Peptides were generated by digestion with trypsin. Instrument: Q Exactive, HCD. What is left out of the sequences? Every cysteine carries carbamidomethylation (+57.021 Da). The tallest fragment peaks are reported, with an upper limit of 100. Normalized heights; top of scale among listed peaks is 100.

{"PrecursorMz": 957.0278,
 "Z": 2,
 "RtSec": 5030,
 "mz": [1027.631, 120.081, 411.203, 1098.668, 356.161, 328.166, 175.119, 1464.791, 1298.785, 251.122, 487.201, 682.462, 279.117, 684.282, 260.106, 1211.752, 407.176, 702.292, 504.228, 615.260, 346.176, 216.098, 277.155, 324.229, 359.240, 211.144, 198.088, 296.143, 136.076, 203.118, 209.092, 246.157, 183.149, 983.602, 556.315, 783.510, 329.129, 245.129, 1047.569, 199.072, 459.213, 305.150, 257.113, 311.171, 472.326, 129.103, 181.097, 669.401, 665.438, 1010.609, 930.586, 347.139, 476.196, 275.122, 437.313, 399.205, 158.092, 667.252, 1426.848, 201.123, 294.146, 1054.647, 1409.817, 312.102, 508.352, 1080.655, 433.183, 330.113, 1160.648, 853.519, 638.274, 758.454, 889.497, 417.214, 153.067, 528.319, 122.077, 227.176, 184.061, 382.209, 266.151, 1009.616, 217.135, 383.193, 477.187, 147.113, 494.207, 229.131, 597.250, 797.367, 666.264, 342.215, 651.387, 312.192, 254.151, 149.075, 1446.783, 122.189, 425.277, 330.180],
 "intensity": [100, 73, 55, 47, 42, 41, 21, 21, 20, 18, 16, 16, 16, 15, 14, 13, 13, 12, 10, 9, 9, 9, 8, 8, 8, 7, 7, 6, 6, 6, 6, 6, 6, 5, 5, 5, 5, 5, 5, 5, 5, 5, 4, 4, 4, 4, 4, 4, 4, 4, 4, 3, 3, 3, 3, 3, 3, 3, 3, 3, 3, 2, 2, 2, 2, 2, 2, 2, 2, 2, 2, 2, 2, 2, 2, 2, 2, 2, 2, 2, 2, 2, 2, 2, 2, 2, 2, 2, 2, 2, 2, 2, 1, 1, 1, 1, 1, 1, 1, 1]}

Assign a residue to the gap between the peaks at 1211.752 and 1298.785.
The spacing comes out at 87.033. That corresponds to serine (S), residue mass 87.032.

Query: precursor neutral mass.
1912.041 Da, the result of (m/z minus 1.00728) times 2.

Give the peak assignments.
120.081 F immonium
158.092 y1-17
175.119 y1
181.097 a2
183.149 int(PI-28)
198.088 int(QS-18)
201.123 int(SL)
209.092 b2
211.144 int(PI)
216.098 int(QS)
217.135 int(PF-28)
227.176 int(II)
229.131 y2-17
245.129 int(PF)
246.157 y2
251.122 int(FM-28)
260.106 int(MQ)
279.117 int(FM)
312.192 int(TPI)
324.229 int(PII)
328.166 a3
329.129 int(MQS-18)
342.215 y3-17
346.176 int(PFT)
347.139 int(MQS)
356.161 b3
359.240 y3
407.176 int(FMQ)
417.214 int(APFT)
425.277 int(TPII)
437.313 int(PIIL)
472.326 y4
487.201 b4
494.207 int(FMQS)
504.228 int(PFMQ)
508.352 int(PIILA)
556.315 int(PFTPI)
597.250 b5-18
615.260 b5
665.438 y6-17
669.401 int(PFTPII)
682.462 y6
684.282 b6-18
702.292 b6
783.510 y7
797.367 b7-18
930.586 y8
1009.616 y9-18
1010.609 y9-17
1027.631 y9
1080.655 y10-18
1098.668 y10
1211.752 y11
1298.785 y12
1409.817 y13-17
1426.848 y13

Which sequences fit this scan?
[Gln->pyro-Glu]-QPFMQSLAPFTPIILAR (90%)

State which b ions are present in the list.
b2, b3, b4, b5 and b6.

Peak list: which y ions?
y1, y2, y3, y4, y6, y7, y8, y9, y10, y11, y12 and y13.

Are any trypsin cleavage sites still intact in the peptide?
None were missed.

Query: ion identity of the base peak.
mz=1027.631; ion=y9; description=the last 9 residues (PFTPIILAR), charge 1+